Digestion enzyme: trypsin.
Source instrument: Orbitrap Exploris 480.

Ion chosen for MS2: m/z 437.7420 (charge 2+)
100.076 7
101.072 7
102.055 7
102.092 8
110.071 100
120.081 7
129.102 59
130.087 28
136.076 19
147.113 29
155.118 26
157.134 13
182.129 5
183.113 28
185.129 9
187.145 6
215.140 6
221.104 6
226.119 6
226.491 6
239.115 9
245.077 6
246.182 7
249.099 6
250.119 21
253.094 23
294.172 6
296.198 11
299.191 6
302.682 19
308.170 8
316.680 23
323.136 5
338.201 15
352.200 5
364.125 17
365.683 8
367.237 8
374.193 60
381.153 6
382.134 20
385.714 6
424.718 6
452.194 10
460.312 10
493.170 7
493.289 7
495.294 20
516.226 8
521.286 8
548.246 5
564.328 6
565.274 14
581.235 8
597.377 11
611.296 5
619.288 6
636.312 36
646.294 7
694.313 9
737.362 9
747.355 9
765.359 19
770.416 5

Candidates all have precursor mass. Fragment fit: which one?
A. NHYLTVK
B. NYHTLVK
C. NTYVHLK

The answer is NYHTLVK, option B.

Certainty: confident
Peaks accounted for: 110.07 H immonium, 129.10 y1-H2O, 130.09 y1-NH3, 136.08 Y immonium, 147.11 y1, 246.18 y2, 250.12 a2, 299.19 y5^2, 352.20 internal-HTL, 460.31 y4, 516.23 b4, 597.38 y5, 611.30 b5-H2O